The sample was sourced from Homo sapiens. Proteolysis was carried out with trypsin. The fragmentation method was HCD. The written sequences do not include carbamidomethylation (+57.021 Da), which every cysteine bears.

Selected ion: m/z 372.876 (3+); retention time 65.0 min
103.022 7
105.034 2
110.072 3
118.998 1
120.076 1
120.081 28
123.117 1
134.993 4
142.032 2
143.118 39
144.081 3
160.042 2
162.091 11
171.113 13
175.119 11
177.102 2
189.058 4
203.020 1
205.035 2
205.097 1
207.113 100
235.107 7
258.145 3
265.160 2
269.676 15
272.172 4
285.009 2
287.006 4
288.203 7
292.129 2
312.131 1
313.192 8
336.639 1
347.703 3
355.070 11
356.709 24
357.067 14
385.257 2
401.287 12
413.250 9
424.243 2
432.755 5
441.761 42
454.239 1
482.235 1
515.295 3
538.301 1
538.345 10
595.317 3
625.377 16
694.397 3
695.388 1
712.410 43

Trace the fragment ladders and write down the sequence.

The 3+ precursor ion, m/z 372.876, has neutral mass 1115.606 Da.

y series, reading in from the C-terminus, initial value water plus a proton (19.018):
y1 175.119: +156.101 = R
y2 288.203: +113.084 = L/I
y3 401.287: +113.084 = L/I
y4 538.345: +137.058 = H
y5 625.377: +87.032 = S
y6 712.410: +87.033 = S
From the final y ion to the whole peptide (MH+): 404.20 = a stretch of undetermined residues

b-ion series, N-terminus onward, starting at 1.007 (a proton):
b2 235.107: +234.100 = a gap, perhaps A + Y, or F + S, or H + P
b3 292.129: +57.022 = G

Joining the ladders at b 292.129 and y 712.410: 113.08 = L/I

Partial sequence: [234.100 Da]GLSSHLLR. Mass does not tell L from I, so L stands for either.

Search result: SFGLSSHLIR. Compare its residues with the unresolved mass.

- SF: calculated 234.100, observed 234.100
Calculated mass 1115.609 Da; observed 1115.606 Da.

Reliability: 99%
Fragment ions: 207.11 [a2] | 712.41 [y6] | 441.76 [y8²⁺] | 143.12 [int GL-CO] | 120.08 [imm F] | 356.71 [y6²⁺] | 625.38 [y5] | 269.68 [y4²⁺] | 171.11 [int GL] | 401.29 [y3] | 175.12 [y1] | 538.35 [y4] | 413.25 [y7²⁺] | 313.19 [y5²⁺] | 235.11 [b2] | 288.20 [y2] | 432.76 [y8-H2O²⁺] | 110.07 [imm H] | 347.70 [y6-H2O²⁺] | 515.30 [y9²⁺] | 694.40 [y6-H2O] | 258.15 [int GLS] | 177.10 [int FG-CO] | 292.13 [b3] | 312.13 [int SSH] | 205.10 [int FG] | 695.39 [y6-NH3]